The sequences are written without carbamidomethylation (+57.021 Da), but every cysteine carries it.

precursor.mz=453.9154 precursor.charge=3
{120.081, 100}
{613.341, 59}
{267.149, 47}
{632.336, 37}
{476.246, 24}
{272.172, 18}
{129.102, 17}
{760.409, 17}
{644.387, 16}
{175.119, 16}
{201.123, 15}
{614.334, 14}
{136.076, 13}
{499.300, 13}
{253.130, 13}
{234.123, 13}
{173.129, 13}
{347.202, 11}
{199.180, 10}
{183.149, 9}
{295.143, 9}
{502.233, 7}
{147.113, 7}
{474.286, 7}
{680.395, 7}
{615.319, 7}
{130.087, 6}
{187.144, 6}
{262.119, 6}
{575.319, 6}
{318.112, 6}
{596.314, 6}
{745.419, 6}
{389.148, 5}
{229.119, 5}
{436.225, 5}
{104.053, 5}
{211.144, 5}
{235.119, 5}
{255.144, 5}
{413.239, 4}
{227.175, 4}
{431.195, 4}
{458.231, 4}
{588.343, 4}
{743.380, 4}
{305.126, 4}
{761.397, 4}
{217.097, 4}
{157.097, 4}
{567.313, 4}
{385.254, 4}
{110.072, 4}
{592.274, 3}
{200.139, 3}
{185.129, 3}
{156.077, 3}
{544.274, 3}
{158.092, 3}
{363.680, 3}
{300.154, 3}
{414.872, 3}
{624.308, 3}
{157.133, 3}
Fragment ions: 175.119 y1 | 347.202 y3 | 476.246 y4 | 575.319 y5 | 632.336 y6 | 745.419 y7 | 227.175 b2 | 413.239 b4 | 544.274 b5 | 615.319 b6 | 158.092 y1-NH3 | 458.231 y4-H2O | 199.180 a2 | 300.154 internal LAD | 318.112 internal ADM | 389.148 internal ADMA | 431.195 internal LADM | 104.053 Imm-M
What it could be:
  LLADMAIGVETAR	near certain
Mods: none
Calculated mass: 1358.7228 Da
Precursor mass error: +1.2 ppm
Explained intensity: 23%
Bond coverage: 9 of 12
Protein: Medium-chain specific acyl-CoA dehydrogenase, mitochondrial (PSYICH_LOCUS7886, A0A9P0G9H5)
Protein positions: 320-332
Taxon: Psylliodes chrysocephalus
Order taken from the database: A3-D4, T11-A12

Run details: Sample: Psylliodes chrysocephalus. Experimental condition: material: whole body, adult females (pool of 4). Digest: trypsin. Peptides were fragmented with HCD and the spectra were recorded on Q Exactive.